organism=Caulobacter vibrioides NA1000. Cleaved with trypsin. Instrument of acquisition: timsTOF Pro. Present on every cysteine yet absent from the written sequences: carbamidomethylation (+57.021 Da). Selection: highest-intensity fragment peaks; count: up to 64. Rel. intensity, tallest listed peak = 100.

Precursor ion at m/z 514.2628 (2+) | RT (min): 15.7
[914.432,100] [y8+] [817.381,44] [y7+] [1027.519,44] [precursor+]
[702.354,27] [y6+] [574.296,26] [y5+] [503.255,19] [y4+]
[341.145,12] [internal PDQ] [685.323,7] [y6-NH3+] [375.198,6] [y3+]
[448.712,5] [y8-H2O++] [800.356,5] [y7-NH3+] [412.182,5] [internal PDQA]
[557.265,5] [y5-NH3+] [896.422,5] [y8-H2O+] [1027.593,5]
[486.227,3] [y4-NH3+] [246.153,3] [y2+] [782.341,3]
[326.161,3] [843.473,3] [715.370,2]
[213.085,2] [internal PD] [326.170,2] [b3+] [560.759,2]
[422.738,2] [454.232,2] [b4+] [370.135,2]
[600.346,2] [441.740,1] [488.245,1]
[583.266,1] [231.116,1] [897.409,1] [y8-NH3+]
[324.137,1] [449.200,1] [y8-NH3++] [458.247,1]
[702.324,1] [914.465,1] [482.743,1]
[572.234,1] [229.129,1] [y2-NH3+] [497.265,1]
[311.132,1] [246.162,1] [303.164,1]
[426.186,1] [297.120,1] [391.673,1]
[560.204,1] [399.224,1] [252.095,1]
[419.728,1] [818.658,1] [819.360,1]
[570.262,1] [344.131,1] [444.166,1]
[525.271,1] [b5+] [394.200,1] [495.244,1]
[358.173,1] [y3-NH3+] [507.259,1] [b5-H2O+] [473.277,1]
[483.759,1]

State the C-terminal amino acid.
Arginine, R.

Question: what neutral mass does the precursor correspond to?
1026.511 Da, calculated as (m/z − 1.00728) × 2.

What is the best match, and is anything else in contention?
1. LPDQAQEAR - 0.99

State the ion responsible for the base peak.
m/z 914.432 is due to y8+, that is, the last 8 residues (PDQAQEAR), charge 1+.

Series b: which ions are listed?
b3, b4 and b5.